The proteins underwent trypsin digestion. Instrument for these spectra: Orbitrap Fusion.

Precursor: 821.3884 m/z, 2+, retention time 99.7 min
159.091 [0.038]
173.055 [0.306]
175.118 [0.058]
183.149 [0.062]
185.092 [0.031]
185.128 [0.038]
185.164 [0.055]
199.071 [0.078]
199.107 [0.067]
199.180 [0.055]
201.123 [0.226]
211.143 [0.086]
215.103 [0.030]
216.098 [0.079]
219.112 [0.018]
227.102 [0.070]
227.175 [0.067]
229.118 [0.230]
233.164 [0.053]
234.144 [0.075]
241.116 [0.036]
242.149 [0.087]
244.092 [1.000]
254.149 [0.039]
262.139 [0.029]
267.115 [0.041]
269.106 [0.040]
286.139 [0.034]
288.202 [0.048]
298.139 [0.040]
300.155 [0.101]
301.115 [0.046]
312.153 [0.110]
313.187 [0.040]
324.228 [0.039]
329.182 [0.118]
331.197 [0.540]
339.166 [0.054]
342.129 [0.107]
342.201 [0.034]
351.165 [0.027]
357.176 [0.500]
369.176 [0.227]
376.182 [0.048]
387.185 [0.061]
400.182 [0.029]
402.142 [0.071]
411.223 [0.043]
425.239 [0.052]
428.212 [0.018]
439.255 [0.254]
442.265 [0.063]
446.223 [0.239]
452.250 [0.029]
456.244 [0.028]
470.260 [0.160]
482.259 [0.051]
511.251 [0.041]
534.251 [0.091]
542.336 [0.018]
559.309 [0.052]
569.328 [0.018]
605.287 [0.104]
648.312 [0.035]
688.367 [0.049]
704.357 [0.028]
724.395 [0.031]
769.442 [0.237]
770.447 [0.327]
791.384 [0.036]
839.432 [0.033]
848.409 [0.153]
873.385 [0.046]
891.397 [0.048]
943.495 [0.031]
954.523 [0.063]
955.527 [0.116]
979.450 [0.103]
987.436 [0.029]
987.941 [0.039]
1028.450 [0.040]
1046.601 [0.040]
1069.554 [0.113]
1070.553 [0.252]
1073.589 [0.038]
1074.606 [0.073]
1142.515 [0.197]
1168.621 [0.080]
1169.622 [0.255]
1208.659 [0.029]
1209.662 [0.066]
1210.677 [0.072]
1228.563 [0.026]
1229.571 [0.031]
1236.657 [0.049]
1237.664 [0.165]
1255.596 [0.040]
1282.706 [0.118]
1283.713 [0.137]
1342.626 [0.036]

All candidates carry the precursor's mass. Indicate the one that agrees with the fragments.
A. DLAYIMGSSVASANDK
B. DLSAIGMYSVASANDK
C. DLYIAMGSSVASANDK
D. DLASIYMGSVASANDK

D fits best. Tally of matched b and y ions: 9 for A, 10 for B, 7 for C and 14 for D.

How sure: firm
Matched peaks: 262.14 y2 | 376.18 y3 | 534.25 y5 | 605.29 y6 | 704.36 y7 | 791.38 y8 | 848.41 y9 | 979.45 y10 | 1142.52 y11 | 1255.60 y12 | 1342.63 y13 | 229.12 b2 | 300.16 b3 | 387.19 b4 | 369.18 b4-H2O | 482.26 b5-H2O | 201.12 a2